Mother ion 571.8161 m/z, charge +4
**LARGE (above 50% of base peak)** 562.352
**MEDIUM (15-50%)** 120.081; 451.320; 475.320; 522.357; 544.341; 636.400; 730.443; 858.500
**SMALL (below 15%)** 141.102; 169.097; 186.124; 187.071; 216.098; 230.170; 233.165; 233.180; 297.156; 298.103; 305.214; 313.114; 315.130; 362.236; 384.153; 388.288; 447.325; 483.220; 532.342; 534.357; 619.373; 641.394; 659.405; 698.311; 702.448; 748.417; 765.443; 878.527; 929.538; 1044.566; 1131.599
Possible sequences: {"(tmtpro)-GLSPAQADSQFLENAK(tmtpro)": "99%"}
Modifications: a TMTpro tag on the N-terminus and a TMTpro tag on K16
Calculated mass: 2283.2356 Da
From protein: Erythrocyte membrane protein band 4.1-like 2 (Epb41l2, A0A0G2K162)
Position in protein: 379-394
What each peak is: 120.081 immonium F | 141.102 PA-28 internal | 169.097 PA internal | 187.071 AD internal | 216.098 SQ internal | 297.156 PAQ internal | 305.214 whole tag | 315.130 QAD internal | 362.236 b1 | 447.325 a2 | 451.320 y1 | 475.320 b2 | 483.220 PAQAD internal | 522.357 y2 | 534.357 a3 | 544.341 b3-18 | 562.352 b3 | 619.373 y3-17 | 636.400 y3 | 641.394 b4-18 | 659.405 b4 | 702.448 a5 | 730.443 b5 | 748.417 y4-17 | 765.443 y4 | 858.500 b6 | 878.527 y5 | 929.538 b7 | 1044.566 b8 | 1131.599 b9

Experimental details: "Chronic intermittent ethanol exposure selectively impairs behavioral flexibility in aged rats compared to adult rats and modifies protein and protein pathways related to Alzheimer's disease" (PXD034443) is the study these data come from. Sample origin: Rattus norvegicus. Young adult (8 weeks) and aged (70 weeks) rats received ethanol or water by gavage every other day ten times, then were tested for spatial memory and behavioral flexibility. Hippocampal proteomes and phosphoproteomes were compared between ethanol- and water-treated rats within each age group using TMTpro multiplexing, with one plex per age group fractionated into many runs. The enzyme used for digestion was trypsin. The mass spectrometer used for acquisition was Q Exactive HF.